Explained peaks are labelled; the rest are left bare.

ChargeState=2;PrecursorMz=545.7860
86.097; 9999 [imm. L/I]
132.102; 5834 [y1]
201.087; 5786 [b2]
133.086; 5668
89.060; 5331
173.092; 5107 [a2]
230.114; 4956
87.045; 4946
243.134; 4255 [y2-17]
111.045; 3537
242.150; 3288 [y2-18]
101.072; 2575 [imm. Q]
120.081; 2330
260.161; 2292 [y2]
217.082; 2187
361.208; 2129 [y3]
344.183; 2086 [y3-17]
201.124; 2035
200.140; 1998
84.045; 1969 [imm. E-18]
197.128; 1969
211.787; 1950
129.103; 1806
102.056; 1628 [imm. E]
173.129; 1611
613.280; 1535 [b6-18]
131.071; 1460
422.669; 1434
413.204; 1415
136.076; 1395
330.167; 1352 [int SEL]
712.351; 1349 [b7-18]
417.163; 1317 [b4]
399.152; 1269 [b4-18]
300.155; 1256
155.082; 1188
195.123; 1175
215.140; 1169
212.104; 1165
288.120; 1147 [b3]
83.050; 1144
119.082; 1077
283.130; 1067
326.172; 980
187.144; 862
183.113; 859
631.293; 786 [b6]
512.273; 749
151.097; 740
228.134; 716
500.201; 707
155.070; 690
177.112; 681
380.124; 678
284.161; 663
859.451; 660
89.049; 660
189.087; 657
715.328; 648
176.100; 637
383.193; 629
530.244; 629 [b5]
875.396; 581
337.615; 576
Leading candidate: AESELTVTQL [firm, 99%]
Modifications: none; Error: +1.9 ppm; Explained intensity: 45%; Cleavages seen: 8 of 9; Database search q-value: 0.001; Protein match: Kanadaptin (SLC4A1AP, Q9BWU0); Species: Homo sapiens; Precursor neutral mass: 1089.557 Da; Residues the ladder does not order: A1-E2

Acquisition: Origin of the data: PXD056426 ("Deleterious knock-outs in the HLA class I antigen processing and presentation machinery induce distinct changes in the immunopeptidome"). Source species: Homo sapiens. These are peptides measured without any protease digest. Fragmentation: HCD; instrument: Q Exactive HF.